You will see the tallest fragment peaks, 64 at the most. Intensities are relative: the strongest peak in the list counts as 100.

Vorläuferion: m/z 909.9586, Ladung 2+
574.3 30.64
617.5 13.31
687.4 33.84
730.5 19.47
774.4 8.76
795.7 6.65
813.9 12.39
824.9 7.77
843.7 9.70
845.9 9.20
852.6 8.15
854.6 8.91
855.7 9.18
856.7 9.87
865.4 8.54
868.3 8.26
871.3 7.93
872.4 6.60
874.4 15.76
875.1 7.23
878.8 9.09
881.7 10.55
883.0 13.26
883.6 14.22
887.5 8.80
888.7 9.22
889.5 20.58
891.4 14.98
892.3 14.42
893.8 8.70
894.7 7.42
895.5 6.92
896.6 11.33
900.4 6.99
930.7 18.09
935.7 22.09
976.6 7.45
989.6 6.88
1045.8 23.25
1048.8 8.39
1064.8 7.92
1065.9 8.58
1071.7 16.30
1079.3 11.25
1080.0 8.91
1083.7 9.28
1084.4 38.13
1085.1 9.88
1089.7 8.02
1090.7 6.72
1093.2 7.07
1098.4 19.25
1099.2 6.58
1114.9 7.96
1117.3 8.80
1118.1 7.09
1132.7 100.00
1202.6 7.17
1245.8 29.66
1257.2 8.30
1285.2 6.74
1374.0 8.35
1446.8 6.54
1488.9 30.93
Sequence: (+57.02)-IC(+57.02)DQISDSILDEILK - 85%
Theoretical neutral mass: 1817.9081 Da | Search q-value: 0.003 | Taxon: Bacillus subtilis | Precursor neutral mass: 1817.903 Da | Order taken from the database: D11-E12, I13-K15
Fragment assignments: 574.3 b4, 617.5 y5, 687.4 b5, 730.5 y6, 774.4 b6, 824.9 y14++, 843.7 y7, 871.3 b7-H2O, 889.5 b7, 930.7 y8, 976.6 b8, 1045.8 y9, 1071.7 b9-H2O, 1089.7 b9, 1090.7 b9 iso1, 1132.7 y10, 1202.6 b10, 1245.8 y11, 1374.0 y12, 1446.8 b12, 1488.9 y13

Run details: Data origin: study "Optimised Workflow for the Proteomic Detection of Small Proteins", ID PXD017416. The origin of the sample is Bacillus subtilis subsp. subtilis str. 168. Sample conditions: strain: 168 trp+; material: cells (intracellular proteins); extract: Lys-C digest; method: LTQ Orbitrap Elite, CID. The peptide ions were fragmented by CID. Fragments were measured at unit resolution, so match them within 0.5 m/z.